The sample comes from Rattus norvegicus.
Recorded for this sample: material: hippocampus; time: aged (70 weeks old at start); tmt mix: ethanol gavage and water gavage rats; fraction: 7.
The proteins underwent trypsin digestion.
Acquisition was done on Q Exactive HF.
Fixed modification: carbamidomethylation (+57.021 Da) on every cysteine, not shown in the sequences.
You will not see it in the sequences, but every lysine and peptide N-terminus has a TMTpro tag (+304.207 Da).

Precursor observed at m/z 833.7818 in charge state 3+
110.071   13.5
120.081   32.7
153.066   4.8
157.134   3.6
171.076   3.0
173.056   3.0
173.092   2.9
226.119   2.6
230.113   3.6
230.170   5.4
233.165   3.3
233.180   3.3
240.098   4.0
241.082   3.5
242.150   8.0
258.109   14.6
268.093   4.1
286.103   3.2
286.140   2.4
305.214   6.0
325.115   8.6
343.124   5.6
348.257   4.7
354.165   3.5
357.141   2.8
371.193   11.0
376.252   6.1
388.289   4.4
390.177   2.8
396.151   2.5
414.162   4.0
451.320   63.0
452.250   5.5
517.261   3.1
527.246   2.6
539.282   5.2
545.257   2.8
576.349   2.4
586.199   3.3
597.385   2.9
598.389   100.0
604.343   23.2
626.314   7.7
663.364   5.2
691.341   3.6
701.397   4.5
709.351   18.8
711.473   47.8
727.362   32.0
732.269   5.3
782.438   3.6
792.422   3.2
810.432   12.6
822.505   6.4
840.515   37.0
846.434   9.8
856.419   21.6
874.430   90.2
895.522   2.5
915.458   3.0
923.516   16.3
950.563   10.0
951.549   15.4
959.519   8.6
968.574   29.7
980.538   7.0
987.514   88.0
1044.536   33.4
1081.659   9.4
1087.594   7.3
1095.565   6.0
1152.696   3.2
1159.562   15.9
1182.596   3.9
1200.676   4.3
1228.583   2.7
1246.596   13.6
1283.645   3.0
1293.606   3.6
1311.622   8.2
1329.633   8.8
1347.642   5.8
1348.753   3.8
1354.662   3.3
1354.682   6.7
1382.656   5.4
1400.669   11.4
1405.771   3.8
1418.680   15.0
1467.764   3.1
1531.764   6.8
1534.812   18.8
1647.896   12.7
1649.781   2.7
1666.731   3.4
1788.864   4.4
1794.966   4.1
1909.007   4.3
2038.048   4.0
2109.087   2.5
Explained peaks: {"y1 +K": 451.32, "y2 +F": 598.39, "y3 +L": 711.47, "y4 +E": 840.52, "y5 +Q": 968.57, "y6 +I": 1081.66, "y7 +A": 1152.70, "b1 +M[Oxidation]": 452.25, "b2 +S": 539.28, "b3 +S": 626.31, "b4 +T": 727.36, "b5 +F": 874.43, "b6 +I": 987.51, "b7 +G": 1044.54, "b8 +N[Deamidated]": 1159.56, "b9 +S": 1246.60, "b10 +T": 1347.64, "b11 +A": 1418.68, "b12 +I": 1531.76, "b14 +QE": 1788.86, "y4-H2O": 822.51, "y5-H2O": 950.56, "y5-NH3": 951.55, "b4-CH4SO": 663.36, "b4-H2O": 709.35, "b5-CH4SO": 810.43, "b5-H2O": 856.42, "b6-CH4SO": 923.52, "b7-CH4SO": 980.54, "b8-CH4SO": 1095.57, "b9-CH4SO": 1182.60, "b9-H2O": 1228.58, "b10-CH4SO": 1283.65, "b10-H2O": 1329.63, "b11-CH4SO": 1354.68, "b11-H2O": 1400.67, "b12-CH4SO": 1467.76, "a5": 846.43, "a6": 959.52, "internal GN[Deamidated]": 173.06, "internal TA": 173.09, "internal QE-CO": 230.11, "internal QE-H2O": 240.10, "internal IQ": 242.15, "internal QE": 258.11, "internal IGN[Deamidated]": 286.14, "internal IQE": 371.19, "F immonium": 120.08, "tag ion": 305.21}
Possible peptides:
* M[Oxidation]SSTFIGN[Deamidated]STAIQELFK	almost certain
Theoretical neutral mass: 2498.3224 Da
Error: +0.5 ppm
Intensity explained: 78%
Bond coverage: 16 of 16
Precursor neutral mass: 2498.324 Da